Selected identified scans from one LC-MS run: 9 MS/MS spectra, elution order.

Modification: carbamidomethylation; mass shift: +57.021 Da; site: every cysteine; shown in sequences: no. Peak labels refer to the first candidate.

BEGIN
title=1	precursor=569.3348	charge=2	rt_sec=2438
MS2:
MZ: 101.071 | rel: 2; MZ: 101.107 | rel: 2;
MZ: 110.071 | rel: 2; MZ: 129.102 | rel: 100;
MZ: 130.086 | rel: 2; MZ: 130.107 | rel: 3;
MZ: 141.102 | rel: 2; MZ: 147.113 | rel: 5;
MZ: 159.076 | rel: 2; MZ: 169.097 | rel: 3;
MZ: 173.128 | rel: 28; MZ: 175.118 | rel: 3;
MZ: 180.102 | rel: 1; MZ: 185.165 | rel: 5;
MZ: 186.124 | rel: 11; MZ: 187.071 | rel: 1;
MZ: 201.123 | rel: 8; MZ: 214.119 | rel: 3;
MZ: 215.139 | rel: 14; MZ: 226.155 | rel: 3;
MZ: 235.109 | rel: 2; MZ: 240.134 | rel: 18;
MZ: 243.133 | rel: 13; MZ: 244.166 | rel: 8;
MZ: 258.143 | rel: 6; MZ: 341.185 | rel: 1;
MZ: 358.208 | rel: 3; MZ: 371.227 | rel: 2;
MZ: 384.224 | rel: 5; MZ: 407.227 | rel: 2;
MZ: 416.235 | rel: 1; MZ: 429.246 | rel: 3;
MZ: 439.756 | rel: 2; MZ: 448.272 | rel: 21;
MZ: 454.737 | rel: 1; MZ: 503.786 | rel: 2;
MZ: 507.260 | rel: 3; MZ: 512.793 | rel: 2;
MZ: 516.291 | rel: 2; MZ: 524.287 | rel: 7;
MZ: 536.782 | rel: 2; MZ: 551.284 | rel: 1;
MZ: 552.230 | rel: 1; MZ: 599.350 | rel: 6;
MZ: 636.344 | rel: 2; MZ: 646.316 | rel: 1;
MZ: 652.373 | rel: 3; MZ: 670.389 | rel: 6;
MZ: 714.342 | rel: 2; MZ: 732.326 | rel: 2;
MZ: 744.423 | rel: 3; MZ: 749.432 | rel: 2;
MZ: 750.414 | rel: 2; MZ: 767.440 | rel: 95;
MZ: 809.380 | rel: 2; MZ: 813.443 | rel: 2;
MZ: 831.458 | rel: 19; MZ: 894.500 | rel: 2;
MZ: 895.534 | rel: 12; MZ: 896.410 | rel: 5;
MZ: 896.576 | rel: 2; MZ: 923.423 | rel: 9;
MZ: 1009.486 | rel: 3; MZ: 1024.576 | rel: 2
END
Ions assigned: 147.113 (y1); 244.166 (y2); 358.208 (y3); 429.246 (y4); 599.350 (y6); 670.389 (y7); 767.440 (y8); 384.224 (y8++); 895.534 (y9); 448.272 (y9++); 1024.576 (y10); 512.793 (y10++); 243.133 (b2); 371.227 (b3); 894.500 (b9); 129.102 (y1-H2O); 130.086 (y1-NH3); 226.155 (y2-H2O); 341.185 (y3-NH3); 750.414 (y8-NH3); 439.756 (y9-NH3++); 503.786 (y10-H2O++); 215.139 (a2); 141.102 (int(PA-CO)); 169.097 (int(PA)); 240.134 (int(EK-H2O)); 258.143 (int(EK)); 101.107 (immonium K); 130.107 (y1-H2O isotope)
Putative peptide: IEKPAGIANPK (0.99)
Calculated mass: 1136.6554 Da
Mass error: -0.3 ppm
Neutral mass: 1136.655 Da
Residues whose order the peaks leave open: G6-I7

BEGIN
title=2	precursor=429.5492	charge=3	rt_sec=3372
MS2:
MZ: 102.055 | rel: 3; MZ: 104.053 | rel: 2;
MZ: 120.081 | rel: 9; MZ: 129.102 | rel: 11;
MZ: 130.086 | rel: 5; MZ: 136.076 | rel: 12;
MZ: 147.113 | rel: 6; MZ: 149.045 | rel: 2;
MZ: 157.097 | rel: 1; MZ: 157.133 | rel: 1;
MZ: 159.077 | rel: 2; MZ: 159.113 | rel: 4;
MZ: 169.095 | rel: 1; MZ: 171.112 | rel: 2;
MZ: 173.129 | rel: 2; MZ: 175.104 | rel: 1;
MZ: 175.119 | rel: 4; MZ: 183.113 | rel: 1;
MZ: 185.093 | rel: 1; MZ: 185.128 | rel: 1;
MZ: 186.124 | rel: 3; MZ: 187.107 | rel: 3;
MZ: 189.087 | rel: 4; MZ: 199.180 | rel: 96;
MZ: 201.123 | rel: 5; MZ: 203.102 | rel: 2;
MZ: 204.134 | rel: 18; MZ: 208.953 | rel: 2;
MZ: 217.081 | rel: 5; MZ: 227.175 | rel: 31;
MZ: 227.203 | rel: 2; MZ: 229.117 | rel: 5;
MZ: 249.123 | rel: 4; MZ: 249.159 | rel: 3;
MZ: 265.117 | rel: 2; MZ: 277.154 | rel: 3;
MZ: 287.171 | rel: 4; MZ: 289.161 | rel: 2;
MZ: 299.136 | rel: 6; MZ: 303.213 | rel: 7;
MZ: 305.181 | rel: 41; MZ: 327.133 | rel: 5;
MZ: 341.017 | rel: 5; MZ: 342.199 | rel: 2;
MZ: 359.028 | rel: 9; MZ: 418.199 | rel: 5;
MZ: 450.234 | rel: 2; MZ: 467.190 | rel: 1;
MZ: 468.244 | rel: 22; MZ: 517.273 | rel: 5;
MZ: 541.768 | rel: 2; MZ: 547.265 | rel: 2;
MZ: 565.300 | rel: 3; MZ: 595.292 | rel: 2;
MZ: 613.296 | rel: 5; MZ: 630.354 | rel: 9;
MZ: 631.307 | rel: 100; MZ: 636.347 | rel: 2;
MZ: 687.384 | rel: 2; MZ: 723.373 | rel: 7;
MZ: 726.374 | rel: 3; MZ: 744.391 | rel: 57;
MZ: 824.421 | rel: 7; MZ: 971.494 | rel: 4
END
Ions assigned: 175.119 (y1); 303.213 (y2); 565.300 (y4); 636.347 (y5); 723.373 (y6); 824.421 (y7); 971.494 (y8); 187.107 (b2); 541.768 (y9-H2O++); 169.095 (b2-H2O); 159.113 (a2); 102.055 (immonium E); 120.081 (immonium F)
Putative peptide: VSEFTSAFDKR (0.90)
Calculated mass: 1285.6303 Da
Mass error: -3.5 ppm
Neutral mass: 1285.626 Da
Residues whose order the peaks leave open: V1-S2, F8-D9

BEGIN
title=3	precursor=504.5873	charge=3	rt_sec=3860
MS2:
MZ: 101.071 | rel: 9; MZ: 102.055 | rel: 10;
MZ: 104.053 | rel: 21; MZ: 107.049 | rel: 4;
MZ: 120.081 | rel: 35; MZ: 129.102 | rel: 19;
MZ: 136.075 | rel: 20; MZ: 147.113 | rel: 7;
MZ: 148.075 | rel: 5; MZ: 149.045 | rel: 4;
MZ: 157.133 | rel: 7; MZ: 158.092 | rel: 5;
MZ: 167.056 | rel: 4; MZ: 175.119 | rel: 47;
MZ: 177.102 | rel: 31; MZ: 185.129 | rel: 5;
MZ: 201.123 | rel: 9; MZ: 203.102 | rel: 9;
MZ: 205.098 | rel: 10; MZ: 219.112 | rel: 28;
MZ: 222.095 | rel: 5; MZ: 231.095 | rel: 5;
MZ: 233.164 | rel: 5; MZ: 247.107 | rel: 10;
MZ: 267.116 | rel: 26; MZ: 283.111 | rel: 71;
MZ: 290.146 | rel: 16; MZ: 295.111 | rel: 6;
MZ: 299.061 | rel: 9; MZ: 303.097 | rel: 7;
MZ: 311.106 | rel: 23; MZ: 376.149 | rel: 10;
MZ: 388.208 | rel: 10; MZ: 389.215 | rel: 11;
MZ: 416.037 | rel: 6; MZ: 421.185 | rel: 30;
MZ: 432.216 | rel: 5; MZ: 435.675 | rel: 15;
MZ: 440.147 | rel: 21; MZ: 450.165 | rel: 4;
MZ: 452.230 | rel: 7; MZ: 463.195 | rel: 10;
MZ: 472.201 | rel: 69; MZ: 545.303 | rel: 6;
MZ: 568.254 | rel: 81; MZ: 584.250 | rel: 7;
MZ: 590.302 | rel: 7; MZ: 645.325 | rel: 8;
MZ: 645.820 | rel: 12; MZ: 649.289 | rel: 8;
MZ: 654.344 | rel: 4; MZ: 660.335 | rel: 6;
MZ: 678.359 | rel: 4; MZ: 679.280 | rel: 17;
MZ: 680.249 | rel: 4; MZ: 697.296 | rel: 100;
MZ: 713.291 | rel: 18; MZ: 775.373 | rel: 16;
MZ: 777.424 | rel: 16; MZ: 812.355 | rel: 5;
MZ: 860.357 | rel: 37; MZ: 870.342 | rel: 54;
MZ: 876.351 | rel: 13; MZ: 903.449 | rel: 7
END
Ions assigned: 175.119 (y1); 432.216 (y3); 545.303 (y4); 660.335 (y5); 775.373 (y6); 903.449 (y7); 452.230 (y7++); 590.302 (y9++); 654.344 (y10++); 205.098 (b2); 158.092 (y1-NH3); 645.325 (y10-H2O++); 645.820 (y10-NH3++); 177.102 (a2); 472.201 (int(DDIQ)); 101.071 (immonium Q); 102.055 (immonium E); 120.081 (immonium F); 136.075 (immonium Y)
Putative peptide: GFQYLKDDIQER (0.99)
Calculated mass: 1510.7416 Da
Mass error: -1.0 ppm
Neutral mass: 1510.740 Da
Residues whose order the peaks leave open: G1-F2, Y4-L5, Q10-E11
Probably mixed in: M[Oxidation]YEFMDR [z=2] - 290.146 (y2); 311.106 (b2); 421.185 (y3); 440.147 (b3); 568.254 (y4); 697.296 (y5); 860.357 (y6)

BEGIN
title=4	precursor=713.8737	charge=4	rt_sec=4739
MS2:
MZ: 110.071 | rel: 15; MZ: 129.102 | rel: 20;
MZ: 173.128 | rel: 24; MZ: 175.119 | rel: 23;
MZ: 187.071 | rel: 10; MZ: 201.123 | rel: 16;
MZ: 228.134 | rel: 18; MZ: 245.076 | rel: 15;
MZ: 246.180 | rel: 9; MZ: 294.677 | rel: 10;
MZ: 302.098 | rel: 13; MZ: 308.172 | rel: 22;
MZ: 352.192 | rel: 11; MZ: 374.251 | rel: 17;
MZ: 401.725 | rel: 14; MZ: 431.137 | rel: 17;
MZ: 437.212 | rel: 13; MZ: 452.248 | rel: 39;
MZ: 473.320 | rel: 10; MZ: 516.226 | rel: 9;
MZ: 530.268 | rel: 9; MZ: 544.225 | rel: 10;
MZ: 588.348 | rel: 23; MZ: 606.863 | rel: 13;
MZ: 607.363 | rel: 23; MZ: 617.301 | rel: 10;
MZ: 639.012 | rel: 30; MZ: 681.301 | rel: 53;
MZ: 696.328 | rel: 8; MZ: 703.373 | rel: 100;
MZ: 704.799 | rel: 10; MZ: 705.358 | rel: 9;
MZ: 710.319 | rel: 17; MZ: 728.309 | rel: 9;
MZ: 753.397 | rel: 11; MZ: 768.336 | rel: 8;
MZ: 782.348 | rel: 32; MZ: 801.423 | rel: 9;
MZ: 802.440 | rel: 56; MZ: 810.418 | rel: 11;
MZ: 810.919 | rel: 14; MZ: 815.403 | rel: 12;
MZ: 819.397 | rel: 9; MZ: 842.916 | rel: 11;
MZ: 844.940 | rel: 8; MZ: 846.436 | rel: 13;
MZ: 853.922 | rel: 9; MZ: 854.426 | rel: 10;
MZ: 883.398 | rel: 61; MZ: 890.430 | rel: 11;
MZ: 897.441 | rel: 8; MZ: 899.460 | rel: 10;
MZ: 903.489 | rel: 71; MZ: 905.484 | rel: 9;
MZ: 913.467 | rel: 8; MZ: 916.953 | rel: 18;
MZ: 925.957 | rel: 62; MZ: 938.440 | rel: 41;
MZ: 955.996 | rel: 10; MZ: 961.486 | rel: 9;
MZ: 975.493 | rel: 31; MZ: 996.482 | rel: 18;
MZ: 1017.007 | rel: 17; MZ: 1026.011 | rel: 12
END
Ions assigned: 175.119 (y1); 374.251 (y3); 473.320 (y4); 588.348 (y5); 294.677 (y5++); 703.373 (y6); 352.192 (y6++); 802.440 (y7); 401.725 (y7++); 903.489 (y8); 452.248 (y8++); 639.012 (y18+++); 308.172 (b3); 437.212 (b4); 938.440 (b8); 810.418 (b14++); 853.922 (b15++); 897.441 (b16++); 925.957 (b17++); 975.493 (b18++); 1026.011 (b19++); 916.953 (b17-H2O++); 1017.007 (b19-H2O++); 173.128 (int(VT-CO)); 201.123 (int(VT)); 110.071 (immonium H); 810.919 (b14++ isotope); 854.426 (b15++ isotope)
Putative peptide: VAHECIIDTRPLVDSSGVTVDDVAKR (0.99)
Calculated mass: 2851.4498 Da
Mass error: +5.6 ppm
Neutral mass: 2851.466 Da
Residues whose order the peaks leave open: V1-H3, C5-D8, T9-D14, A24-K25

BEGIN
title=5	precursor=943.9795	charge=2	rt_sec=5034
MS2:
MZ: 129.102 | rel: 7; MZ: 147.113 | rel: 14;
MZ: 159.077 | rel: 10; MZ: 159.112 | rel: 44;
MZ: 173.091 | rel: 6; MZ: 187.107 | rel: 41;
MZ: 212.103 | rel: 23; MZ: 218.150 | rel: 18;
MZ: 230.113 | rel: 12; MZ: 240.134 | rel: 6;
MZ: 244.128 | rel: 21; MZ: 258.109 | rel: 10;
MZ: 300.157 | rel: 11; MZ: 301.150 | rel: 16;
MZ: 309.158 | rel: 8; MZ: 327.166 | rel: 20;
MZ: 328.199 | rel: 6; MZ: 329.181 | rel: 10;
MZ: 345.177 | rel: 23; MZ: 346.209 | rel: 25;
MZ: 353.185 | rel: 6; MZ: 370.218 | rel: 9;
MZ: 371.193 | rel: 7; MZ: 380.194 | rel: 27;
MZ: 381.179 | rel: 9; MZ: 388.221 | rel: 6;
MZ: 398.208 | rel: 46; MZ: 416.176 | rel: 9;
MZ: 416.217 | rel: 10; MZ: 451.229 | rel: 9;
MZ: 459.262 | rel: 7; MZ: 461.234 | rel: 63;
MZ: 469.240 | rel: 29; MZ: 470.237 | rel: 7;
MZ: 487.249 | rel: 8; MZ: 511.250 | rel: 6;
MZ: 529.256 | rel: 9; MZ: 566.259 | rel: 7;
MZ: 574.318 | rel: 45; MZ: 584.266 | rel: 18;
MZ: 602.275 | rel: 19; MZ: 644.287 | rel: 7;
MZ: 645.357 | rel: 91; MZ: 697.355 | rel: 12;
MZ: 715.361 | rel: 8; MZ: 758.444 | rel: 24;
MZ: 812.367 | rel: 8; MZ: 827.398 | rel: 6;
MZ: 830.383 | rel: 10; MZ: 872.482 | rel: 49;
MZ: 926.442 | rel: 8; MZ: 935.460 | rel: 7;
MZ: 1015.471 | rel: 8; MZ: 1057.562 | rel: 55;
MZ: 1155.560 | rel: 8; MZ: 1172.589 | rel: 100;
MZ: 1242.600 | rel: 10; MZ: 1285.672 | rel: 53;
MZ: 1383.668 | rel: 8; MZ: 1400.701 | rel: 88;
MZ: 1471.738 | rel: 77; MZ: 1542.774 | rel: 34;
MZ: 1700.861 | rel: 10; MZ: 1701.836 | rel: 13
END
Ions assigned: 147.113 (y1); 218.150 (y2); 346.209 (y3); 461.234 (y4); 574.318 (y5); 645.357 (y6); 758.444 (y7); 872.482 (y8); 1057.562 (y10); 1172.589 (y11); 1285.672 (y12); 1400.701 (y13); 1471.738 (y14); 1542.774 (y15); 187.107 (b2); 244.128 (b3); 345.177 (b4); 416.217 (b5); 487.249 (b6); 602.275 (b7); 715.361 (b8); 830.383 (b9); 1015.471 (b11); 1242.600 (b13); 129.102 (y1-H2O); 328.199 (y3-H2O); 329.181 (y3-NH3); 1155.560 (y11-NH3); 1383.668 (y13-NH3); 327.166 (b4-H2O); 398.208 (b5-H2O); 469.240 (b6-H2O); 584.266 (b7-H2O); 697.355 (b8-H2O); 159.112 (a2); 388.221 (a5); 935.460 (p-NH3++); 159.077 (int(GT)); 173.091 (int(TA)); 212.103 (int(GTA-H2O)); 230.113 (int(GTA)); 258.109 (int(AAD)); 300.157 (int(ADL)); 301.150 (int(GTAA)); 371.193 (int(AADL))
Putative peptide: SVGTAADLDNANIALDQAK (0.99)
Calculated mass: 1885.9381 Da
Mass error: +3.3 ppm
Neutral mass: 1885.944 Da
Residues whose order the peaks leave open: S1-V2, N10-A11

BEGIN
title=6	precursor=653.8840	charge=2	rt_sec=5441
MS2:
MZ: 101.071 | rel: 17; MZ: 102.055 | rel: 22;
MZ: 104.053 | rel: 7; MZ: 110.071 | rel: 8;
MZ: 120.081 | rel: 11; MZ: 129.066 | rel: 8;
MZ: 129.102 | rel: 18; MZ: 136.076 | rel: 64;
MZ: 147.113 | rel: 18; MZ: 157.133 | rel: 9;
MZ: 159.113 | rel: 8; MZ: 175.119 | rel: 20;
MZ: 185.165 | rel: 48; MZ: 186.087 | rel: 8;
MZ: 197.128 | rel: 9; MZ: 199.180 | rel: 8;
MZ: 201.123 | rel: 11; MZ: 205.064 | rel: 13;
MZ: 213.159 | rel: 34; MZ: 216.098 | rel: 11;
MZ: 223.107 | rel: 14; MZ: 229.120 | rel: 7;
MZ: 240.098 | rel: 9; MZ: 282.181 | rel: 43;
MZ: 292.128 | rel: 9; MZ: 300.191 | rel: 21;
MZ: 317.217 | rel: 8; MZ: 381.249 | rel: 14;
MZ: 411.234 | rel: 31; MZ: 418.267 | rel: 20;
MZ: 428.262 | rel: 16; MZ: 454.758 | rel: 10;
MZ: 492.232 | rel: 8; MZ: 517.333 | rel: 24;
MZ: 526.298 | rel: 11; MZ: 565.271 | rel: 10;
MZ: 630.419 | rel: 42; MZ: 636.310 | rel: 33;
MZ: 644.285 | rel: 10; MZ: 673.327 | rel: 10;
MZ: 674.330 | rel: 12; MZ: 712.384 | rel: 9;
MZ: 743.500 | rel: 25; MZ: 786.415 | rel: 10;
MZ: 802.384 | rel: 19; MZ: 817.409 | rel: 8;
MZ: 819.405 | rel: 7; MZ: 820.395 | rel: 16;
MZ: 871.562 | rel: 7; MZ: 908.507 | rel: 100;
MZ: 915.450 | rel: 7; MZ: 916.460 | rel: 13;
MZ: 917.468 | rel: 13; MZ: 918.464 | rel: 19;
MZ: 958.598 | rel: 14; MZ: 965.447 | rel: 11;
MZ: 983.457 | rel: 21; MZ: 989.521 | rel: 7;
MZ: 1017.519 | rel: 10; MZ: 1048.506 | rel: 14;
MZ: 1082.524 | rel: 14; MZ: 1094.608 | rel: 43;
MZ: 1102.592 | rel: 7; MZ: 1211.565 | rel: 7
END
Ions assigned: 147.113 (y1); 712.384 (y6); 908.507 (y8); 454.758 (y8++); 1094.608 (y10); 213.159 (b2); 300.191 (b3); 129.102 (y1-H2O); 282.181 (b3-H2O); 381.249 (b4-H2O); 185.165 (a2); 136.076 (immonium Y)
Putative peptide: VLSVPVTYTSLK (0.90)
Calculated mass: 1305.7544 Da
Mass error: -0.7 ppm
Neutral mass: 1305.753 Da
Residues whose order the peaks leave open: V1-L2, P5-V6, T7-L11
Probably mixed in: AIHQDAPSYVEQSTESQILVTGIK [z=4] - 317.217 (y3); 418.267 (y4); 517.333 (y5); 565.271 (b5); 630.419 (y6); 636.310 (b6); 743.500 (y7); 820.395 (b8); 871.562 (y8); 958.598 (y9); 983.457 (b9); 1082.524 (b10); 1211.565 (b11)

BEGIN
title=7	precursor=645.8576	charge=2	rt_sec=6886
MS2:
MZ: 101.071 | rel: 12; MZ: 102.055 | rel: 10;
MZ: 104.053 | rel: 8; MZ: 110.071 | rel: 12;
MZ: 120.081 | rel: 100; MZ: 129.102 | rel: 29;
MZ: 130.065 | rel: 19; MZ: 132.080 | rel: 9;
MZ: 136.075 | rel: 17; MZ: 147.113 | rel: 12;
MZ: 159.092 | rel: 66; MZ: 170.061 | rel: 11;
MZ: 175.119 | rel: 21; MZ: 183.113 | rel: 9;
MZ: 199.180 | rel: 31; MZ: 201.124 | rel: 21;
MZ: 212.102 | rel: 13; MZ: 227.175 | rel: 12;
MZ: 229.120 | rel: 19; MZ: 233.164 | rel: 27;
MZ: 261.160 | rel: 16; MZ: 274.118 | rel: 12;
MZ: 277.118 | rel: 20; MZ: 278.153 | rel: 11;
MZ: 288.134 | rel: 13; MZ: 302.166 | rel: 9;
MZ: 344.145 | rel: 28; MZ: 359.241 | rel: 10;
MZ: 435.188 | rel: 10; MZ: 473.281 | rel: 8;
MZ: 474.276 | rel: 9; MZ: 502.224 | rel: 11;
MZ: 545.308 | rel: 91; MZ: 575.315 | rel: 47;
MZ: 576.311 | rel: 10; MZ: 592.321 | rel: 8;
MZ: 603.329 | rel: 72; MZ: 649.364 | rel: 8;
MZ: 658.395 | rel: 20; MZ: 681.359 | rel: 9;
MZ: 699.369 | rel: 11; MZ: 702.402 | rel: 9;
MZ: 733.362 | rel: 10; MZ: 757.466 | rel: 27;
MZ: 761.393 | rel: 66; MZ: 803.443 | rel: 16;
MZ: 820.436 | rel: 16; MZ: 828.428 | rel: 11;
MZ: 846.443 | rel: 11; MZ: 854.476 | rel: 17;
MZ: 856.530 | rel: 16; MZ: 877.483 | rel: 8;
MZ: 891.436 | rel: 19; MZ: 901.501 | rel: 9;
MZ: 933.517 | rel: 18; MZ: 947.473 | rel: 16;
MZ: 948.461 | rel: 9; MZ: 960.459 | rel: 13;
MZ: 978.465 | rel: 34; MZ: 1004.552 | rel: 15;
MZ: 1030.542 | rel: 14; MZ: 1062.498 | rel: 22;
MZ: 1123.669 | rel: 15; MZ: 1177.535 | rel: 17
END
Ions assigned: 147.113 (y1); 545.308 (y5); 658.395 (y6); 757.466 (y7); 856.530 (y8); 435.188 (b4); 129.102 (y1-H2O); 288.134 (b3-H2O); 278.153 (a3); 102.055 (immonium E); 120.081 (immonium F)
Putative peptide: GTFEVVLPPFGK (0.90)
Calculated mass: 1289.7020 Da
Mass error: -1.0 ppm
Neutral mass: 1289.701 Da
Residues whose order the peaks leave open: G1-E4, P8-G11
Probably mixed in: LDDWWTDIAR [z=2] - 175.119 (y1); 229.120 (b2); 344.145 (b3); 359.241 (y3); 575.315 (y5); 761.393 (y6); 947.473 (y7); 1062.498 (y8); 1177.535 (y9)

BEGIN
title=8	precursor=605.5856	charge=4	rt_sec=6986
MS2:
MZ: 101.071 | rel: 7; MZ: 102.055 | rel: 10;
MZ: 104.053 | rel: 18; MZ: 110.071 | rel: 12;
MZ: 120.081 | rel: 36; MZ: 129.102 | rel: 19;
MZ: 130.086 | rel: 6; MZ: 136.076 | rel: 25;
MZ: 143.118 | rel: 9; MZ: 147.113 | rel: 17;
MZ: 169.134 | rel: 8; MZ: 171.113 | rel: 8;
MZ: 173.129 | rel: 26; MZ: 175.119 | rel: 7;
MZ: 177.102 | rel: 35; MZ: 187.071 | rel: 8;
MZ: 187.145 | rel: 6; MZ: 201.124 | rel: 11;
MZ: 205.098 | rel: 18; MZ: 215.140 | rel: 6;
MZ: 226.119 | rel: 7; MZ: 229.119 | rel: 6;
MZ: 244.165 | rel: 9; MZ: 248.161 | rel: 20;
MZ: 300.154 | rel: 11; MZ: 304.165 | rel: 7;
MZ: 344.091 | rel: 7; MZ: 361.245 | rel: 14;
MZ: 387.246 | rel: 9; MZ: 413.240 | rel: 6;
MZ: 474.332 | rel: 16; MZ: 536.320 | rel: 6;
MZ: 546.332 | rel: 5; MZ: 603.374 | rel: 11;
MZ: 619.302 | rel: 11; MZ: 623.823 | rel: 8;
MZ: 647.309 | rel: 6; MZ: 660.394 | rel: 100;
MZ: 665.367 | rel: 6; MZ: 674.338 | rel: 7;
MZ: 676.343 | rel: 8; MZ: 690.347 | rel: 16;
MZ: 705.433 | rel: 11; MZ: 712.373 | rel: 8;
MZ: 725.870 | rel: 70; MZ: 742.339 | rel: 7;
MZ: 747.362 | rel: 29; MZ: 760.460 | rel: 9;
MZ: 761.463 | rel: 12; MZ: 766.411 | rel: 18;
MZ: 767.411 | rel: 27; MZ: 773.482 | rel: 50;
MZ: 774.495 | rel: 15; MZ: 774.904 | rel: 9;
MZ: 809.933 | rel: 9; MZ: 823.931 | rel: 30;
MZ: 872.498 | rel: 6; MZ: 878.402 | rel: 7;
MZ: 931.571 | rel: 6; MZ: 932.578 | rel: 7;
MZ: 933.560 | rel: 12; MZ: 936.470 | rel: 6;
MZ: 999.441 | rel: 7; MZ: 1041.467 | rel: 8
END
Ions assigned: 147.113 (y1); 248.161 (y2); 361.245 (y3); 474.332 (y4); 603.374 (y5); 660.394 (y6); 773.482 (y7); 387.246 (y7++); 205.098 (b2); 304.165 (b3); 647.309 (b6); 690.347 (b13++); 725.870 (b14++); 823.931 (b16++); 129.102 (y1-H2O); 130.086 (y1-NH3); 177.102 (a2); 143.118 (int(LG-CO)); 171.113 (int(LG)); 187.071 (int(GE)); 187.145 (int(LT-CO)); 201.124 (int(DL-CO)); 215.140 (int(LT)); 226.119 (int(GAP)); 229.119 (int(DL)); 300.154 (int(LGE)); 413.240 (int(LGEL)); 102.055 (immonium E); 110.071 (immonium H); 120.081 (immonium F)
Putative peptide: GFVDDLKPEIHAGAPVLGELLTK (0.99)
Calculated mass: 2418.3159 Da
Mass error: -1.1 ppm
Neutral mass: 2418.313 Da
Residues whose order the peaks leave open: G1-F2, D4-L6, K7-G13, P15-V16

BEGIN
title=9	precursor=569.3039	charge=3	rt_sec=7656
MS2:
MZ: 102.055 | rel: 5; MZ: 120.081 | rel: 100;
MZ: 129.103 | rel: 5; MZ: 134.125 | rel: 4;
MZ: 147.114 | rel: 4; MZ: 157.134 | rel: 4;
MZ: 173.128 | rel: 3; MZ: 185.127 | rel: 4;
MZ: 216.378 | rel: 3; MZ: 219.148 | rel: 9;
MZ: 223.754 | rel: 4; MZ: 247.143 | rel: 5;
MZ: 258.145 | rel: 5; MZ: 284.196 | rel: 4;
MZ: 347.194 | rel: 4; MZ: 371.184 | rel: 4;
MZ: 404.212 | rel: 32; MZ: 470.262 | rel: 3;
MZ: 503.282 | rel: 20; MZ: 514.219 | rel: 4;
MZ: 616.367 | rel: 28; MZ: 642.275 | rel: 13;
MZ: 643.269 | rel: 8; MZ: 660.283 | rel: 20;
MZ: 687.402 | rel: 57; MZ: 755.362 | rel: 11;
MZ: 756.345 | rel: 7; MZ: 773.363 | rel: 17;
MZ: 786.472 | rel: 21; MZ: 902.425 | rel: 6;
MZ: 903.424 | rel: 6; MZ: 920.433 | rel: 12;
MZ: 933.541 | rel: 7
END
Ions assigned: 147.114 (y1); 347.194 (y3); 404.212 (y4); 503.282 (y5); 616.367 (y6); 687.402 (y7); 786.472 (y8); 933.541 (y9); 660.283 (b6); 773.363 (b7); 920.433 (b8); 129.103 (y1-H2O); 258.145 (y2-H2O); 642.275 (b6-H2O); 755.362 (b7-H2O); 756.345 (b7-NH3); 902.425 (b8-H2O); 157.134 (int(AL-CO)); 185.127 (int(AL)); 219.148 (int(FV-CO)); 247.143 (int(FV)); 284.196 (int(VAL)); 102.055 (immonium E); 120.081 (immonium F); 903.424 (b8-H2O isotope)
Putative peptide: QSSLEDIFVALVGAEK (0.99)
Calculated mass: 1704.8934 Da
Mass error: -2.1 ppm
Neutral mass: 1704.890 Da
Residues whose order the peaks leave open: Q1-D6, A14-E15

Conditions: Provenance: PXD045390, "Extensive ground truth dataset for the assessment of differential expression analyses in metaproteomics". enzyme=trypsin. Precursors were fragmented using HCD; instrument: Orbitrap Exploris 480.